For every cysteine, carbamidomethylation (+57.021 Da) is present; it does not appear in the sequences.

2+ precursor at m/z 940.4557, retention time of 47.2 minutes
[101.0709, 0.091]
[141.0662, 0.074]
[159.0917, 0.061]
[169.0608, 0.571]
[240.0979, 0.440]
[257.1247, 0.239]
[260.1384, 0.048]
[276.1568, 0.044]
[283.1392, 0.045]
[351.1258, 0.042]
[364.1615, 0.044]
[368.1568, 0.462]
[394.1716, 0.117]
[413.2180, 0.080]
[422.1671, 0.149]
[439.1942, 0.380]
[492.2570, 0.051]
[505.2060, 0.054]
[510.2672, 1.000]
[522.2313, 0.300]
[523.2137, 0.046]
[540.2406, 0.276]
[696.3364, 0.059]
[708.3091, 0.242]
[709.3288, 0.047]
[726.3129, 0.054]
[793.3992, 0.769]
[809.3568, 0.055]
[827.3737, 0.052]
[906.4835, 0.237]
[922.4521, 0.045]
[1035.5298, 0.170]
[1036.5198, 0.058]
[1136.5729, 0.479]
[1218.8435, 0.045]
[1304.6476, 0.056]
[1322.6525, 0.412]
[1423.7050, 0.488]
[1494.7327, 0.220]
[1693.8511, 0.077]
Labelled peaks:
276.16	y2 +EK
413.22	y3 +H
510.27	y4 +P
696.34	y5 +W
793.40	y6 +P
906.48	y7 +L
1035.53	y8 +E
1136.57	y9 +T
1322.65	y10 +W
1423.71	y11 +T
1494.73	y12 +A
1693.85	y14 +AQ
492.26	y4-H2O
1304.65	y10-H2O
169.06	b2-H2O
240.10	b3-H2O
368.16	b4-H2O
439.19	b5-H2O
540.24	b6-H2O
726.31	b7-H2O
827.37	b8-H2O
257.12	internal GAQ
364.16	internal PHE
101.07	immonium Q
159.09	immonium W
What it could be:
#1 (+42.01)-SGAQATWTELPWPHEK (90%)
Monoisotopic mass: 1878.8901 Da | Share of listed intensity explained: 83% | From protein: Hemopexin (HPX, P02790) | Position in protein: 387-402 | Taxon: Homo sapiens | Neutral mass: 1878.897 Da

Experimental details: The sample was taken from Homo sapiens. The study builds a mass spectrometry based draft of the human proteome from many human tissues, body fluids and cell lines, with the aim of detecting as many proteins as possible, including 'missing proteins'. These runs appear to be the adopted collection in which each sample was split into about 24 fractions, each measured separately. Digestion enzyme: trypsin. The peptide ions were fragmented by HCD.